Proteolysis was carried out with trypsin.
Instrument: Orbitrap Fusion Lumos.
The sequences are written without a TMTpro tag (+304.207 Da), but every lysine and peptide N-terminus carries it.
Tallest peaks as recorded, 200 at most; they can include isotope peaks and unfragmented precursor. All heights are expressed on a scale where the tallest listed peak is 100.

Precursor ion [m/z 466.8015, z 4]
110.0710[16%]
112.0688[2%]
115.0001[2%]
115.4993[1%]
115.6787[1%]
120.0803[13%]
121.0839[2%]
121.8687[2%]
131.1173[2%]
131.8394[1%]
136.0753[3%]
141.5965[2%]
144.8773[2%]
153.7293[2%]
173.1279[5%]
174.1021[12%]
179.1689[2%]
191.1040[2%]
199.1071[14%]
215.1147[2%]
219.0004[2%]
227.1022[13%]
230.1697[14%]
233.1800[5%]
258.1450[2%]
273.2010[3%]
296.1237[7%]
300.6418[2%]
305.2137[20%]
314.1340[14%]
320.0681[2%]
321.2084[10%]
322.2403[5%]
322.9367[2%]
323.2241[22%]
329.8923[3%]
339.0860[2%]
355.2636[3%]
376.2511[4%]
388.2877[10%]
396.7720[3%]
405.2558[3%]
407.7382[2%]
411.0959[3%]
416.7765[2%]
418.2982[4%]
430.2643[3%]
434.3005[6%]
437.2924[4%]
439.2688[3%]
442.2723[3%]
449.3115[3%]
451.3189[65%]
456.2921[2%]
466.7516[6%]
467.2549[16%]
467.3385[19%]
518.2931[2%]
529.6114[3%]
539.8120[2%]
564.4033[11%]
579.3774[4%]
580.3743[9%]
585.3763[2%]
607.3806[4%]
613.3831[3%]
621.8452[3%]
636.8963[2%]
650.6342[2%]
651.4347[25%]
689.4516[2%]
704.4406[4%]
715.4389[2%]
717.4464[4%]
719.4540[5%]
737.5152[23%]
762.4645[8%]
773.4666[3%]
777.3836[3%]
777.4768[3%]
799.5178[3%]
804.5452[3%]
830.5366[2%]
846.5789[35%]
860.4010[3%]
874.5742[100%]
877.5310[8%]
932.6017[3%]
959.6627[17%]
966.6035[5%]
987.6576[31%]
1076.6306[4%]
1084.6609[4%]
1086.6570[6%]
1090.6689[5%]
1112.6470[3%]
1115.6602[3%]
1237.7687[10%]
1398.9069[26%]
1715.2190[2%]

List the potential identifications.
KHLPESLK, 98%

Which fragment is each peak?
110.0710 Imm-H, 199.1071 internal PE-CO, 227.1022 internal PE, 296.1237 internal PES-H2O, 305.2137 intact tag, 314.1340 internal PES, 329.8923 b3(3+), 405.2558 b5(3+), 430.2643 y5-H2O(2+), 439.2688 y5(2+), 451.3189 y1, 564.4033 y2, 607.3806 b5(2+), 651.4347 y3, 737.5152 b1, 762.4645 y4-H2O, 846.5789 a2, 874.5742 b2, 877.5310 y5, 959.6627 a3, 987.6576 b3